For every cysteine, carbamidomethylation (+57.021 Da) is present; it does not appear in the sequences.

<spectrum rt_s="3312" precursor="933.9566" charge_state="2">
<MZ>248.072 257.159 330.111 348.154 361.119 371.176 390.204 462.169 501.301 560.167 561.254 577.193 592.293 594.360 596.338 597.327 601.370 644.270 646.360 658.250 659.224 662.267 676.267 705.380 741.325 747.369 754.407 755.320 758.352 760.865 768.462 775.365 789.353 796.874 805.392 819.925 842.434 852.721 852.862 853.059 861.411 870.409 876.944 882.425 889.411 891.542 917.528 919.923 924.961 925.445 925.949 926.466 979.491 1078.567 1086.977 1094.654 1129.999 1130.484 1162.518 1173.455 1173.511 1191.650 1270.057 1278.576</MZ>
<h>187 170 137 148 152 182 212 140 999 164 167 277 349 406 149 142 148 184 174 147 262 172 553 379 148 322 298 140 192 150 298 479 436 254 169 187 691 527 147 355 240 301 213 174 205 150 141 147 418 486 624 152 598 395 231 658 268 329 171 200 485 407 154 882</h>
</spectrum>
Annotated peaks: 842.434 (y7+) | 925.949 (precursor-NH3++ M+1) | 979.491 (y8+) | 676.267 (b6+) | 925.445 (precursor-NH3++) | 789.353 (b7+) | 924.961 (precursor-H2O++) | 1191.650 (y10+) | 1078.567 (y9+) | 705.380 (y6+) | 592.293 (y5+) | 870.409 (b8-H2O+) | 577.193 (b5+) | 659.224 (b6-NH3+) | 796.874 (b14++) | 390.204 (y3+) | 1162.518 (b10+) | 257.159 (y2-H2O+) | 560.167 (b5-NH3+) | 361.119 (b3+) | 596.338 (y10++) | 658.250 (b6-H2O+) | 462.169 (b4+)
Candidate peptides:
1. DNMTDVIVHHLTTDQK: 99%
Formula: C78H127N23O28S
Theoretical neutral mass: 1865.8942 Da
Precursor mass error: +2.4 ppm
Explained intensity: 41%
Precursor neutral mass: 1865.899 Da
Residues the ladder does not order: D1-M3, Q15-K16

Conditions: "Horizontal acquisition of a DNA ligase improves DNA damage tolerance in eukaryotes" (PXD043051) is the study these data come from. Species of origin: Adineta vaga. Sample details: material: whole animal soluble protein extract. Digestion: trypsin. MS/MS acquired on timsTOF Pro.